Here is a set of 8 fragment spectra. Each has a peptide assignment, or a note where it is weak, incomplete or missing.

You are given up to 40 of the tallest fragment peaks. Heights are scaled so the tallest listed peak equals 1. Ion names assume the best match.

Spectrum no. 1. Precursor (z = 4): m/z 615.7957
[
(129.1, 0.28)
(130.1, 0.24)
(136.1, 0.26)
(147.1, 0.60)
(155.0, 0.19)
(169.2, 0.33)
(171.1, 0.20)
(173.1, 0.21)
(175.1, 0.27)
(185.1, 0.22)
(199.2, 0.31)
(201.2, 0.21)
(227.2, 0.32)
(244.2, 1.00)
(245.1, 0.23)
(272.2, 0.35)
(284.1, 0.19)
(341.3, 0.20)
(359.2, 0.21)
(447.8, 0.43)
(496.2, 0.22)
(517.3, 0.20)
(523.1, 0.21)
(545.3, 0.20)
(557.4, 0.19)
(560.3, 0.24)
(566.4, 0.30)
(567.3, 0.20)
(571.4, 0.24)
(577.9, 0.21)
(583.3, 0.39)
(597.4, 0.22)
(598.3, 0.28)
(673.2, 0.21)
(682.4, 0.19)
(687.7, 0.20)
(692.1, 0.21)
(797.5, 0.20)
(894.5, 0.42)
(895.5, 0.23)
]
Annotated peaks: no assignments
Candidate: no reliable match

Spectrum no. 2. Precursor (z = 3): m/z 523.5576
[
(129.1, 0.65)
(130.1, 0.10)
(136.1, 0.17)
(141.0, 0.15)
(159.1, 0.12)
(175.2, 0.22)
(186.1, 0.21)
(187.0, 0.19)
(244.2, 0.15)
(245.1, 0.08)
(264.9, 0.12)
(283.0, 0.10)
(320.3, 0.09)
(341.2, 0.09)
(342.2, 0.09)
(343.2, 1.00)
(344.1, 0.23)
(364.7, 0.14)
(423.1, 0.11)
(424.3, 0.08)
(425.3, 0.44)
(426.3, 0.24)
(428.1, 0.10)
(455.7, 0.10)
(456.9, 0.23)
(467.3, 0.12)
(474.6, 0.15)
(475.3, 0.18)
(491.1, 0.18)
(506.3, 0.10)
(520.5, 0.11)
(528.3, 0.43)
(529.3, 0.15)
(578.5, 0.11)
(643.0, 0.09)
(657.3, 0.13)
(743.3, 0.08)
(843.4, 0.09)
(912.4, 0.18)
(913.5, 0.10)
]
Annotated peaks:
159.1: a2
175.2: y1
264.9: y5^2
343.2: y3
364.7: y7^2
456.9: b8^2 or y9-H3PO4^2
491.1: precursor-H3PO4^3
528.3: y5
529.3: y5+i
578.5: y11-H3PO4^2
643.0: y12-H3PO4^2
657.3: y6
743.3: b7-H3PO4
843.4: y8
912.4: y9-H3PO4 or b8
Candidate: ADEDKS[+79.9663]DAEGKPAR (99%)
PTMs: phosphorylation on S6; Calculated monoisotopic mass: 1567.6515 Da; Protein match: Transcription elongation factor A protein-like 5 (Tceal5, Q8CCT4); Residues: 30-43; Organism: Mus musculus; Order not fixed by the main ion series: A1-S6, G10-K11, P12-A13

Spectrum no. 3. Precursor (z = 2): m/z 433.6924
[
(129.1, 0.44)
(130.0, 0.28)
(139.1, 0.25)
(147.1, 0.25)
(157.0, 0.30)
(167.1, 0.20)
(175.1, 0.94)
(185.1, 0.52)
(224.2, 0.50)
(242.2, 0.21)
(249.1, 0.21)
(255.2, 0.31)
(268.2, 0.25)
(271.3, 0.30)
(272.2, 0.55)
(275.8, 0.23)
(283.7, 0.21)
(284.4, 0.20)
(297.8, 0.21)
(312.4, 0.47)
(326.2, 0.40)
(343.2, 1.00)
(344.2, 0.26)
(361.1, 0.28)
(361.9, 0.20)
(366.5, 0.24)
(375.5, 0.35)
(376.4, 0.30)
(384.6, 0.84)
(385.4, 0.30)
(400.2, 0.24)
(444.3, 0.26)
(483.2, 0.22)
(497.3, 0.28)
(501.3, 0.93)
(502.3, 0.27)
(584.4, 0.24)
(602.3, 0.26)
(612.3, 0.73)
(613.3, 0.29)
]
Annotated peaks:
157.0: y1-H2O
167.1: b2-H3PO4
175.1: y1
268.2: b3-H3PO4
343.2: y3
384.6: precursor-H3PO4^2
444.3: y4
483.2: y5-H2O
501.3: y5
502.3: y5+i
584.4: y6-H2O
602.3: y6
Candidate: S[+79.9663]PTGTPAR (98%)
PTMs: phosphorylation on S1; Calculated monoisotopic mass: 865.3695 Da; Protein match: Transformer-2 protein homolog alpha (Tra2a, Q6PFR5); Residues: 20-27; Organism: Mus musculus; Order not fixed by the main ion series: S1-P2, P6-A7

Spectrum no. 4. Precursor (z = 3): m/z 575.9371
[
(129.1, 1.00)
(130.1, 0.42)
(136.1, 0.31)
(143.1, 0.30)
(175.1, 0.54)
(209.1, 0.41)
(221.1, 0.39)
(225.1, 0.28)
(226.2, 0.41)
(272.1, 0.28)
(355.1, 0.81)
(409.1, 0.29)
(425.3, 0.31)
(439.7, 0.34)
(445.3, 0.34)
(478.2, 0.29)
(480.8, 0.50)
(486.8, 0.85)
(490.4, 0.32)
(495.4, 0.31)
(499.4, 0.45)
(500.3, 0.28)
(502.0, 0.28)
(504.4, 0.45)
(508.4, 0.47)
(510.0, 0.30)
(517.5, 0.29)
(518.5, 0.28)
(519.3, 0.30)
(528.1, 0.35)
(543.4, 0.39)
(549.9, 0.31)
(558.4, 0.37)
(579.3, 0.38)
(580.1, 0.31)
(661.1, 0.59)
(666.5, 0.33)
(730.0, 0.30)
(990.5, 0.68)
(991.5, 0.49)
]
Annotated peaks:
143.1: a2
175.1: y1
409.1: y3
508.4: y4
519.3: y14^3
543.4: precursor-H3PO4^3
579.3: y5
661.1: y13-H3PO4^2
666.5: y6 or y12^2
Candidate: VAHSDKPGST[+79.9663]SAVSFR (45%); or VAHSDKPGS[+79.9663]TSAVSFR (25%); or VAHSDKPGSTS[+79.9663]AVSFR (15%); or VAHS[+79.9663]DKPGSTSAVSFR (10%)
Protein match: Vesicle-associated membrane protein-associated protein A (Vapa, Q9WV55); Residues: 206-221; Organism: Mus musculus

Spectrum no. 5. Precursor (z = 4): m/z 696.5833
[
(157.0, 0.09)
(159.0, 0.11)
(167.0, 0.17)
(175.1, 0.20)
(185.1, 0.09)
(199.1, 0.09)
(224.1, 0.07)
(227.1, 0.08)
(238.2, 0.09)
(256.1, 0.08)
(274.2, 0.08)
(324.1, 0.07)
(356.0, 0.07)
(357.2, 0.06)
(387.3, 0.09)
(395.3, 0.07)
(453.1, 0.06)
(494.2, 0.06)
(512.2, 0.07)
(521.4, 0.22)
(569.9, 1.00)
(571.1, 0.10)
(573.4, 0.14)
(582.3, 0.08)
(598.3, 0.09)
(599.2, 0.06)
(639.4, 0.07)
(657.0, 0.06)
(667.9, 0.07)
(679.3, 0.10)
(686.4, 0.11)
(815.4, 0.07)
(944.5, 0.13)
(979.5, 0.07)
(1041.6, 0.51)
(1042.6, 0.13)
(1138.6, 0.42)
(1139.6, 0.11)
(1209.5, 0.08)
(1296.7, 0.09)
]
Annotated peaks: no assignments
Candidate: none found

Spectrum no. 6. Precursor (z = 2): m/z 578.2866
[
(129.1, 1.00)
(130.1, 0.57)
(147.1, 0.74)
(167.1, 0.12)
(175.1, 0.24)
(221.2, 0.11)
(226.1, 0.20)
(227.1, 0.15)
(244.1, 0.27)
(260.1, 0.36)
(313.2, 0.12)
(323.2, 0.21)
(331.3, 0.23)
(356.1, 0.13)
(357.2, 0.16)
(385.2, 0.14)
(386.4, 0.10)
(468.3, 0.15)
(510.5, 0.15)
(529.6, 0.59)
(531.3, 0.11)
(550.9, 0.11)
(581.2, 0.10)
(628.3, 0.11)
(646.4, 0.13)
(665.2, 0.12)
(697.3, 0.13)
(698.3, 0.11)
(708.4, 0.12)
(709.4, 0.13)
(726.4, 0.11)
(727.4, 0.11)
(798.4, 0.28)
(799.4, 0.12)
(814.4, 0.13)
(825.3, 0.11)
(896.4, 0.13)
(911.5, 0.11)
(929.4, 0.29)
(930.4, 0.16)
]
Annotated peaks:
129.1: y1-H2O
147.1: y1
226.1: b2-H2O
244.1: b2
260.1: y2
313.2: y3-H2O or b3-H3PO4
331.3: y3
529.6: precursor-H3PO4^2
531.3: y5
628.3: b6-H3PO4
646.4: y6
726.4: b6
727.4: b7-H3PO4
798.4: b8-H3PO4
799.4: b8-H3PO4+i
814.4: y8-H3PO4
825.3: b7
896.4: b8
911.5: b9-H3PO4
929.4: y9-H3PO4
930.4: y9-H3PO4+i
Candidate: KDS[+79.9663]VDTVAIK (98%)
PTMs: phosphorylation on S3; Calculated monoisotopic mass: 1154.5584 Da; Protein match: Transmembrane inner ear expressed protein (Tmie, Q8K467); Residues: 129-138; Organism: Mus musculus; Order not fixed by the main ion series: K1-D2, S3-V4

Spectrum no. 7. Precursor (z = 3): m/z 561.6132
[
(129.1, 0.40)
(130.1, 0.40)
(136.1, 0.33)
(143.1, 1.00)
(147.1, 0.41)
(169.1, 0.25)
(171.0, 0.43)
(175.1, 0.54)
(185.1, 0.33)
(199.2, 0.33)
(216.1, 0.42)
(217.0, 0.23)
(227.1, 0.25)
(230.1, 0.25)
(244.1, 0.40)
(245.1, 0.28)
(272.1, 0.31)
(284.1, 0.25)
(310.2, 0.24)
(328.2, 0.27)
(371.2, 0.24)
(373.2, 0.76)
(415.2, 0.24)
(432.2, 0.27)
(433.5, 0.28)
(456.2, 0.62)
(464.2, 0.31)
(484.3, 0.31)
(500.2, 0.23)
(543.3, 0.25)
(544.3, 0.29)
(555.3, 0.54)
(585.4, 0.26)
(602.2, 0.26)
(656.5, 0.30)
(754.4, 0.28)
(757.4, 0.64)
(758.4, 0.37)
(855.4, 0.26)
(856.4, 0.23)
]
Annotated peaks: no assignments
Candidate: unassigned

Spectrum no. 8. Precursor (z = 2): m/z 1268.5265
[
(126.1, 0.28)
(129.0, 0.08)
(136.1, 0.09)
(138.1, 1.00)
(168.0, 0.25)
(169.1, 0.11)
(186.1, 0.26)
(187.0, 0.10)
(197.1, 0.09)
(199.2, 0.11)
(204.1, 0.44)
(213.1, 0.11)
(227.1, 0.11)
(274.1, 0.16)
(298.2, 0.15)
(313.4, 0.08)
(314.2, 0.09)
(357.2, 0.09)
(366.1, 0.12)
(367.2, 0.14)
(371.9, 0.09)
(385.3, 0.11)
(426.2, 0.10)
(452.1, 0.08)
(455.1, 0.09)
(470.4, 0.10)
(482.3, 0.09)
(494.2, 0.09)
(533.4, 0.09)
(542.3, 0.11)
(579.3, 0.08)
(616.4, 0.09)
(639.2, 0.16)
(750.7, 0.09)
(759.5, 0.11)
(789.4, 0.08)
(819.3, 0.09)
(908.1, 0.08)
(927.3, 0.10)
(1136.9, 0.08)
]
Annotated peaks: no assignments
Candidate: unassigned

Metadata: The specimen is from Mus musculus. Mass spectrometer used: Orbitrap Fusion Lumos. Expect fragment mass errors of up to 0.5 m/z.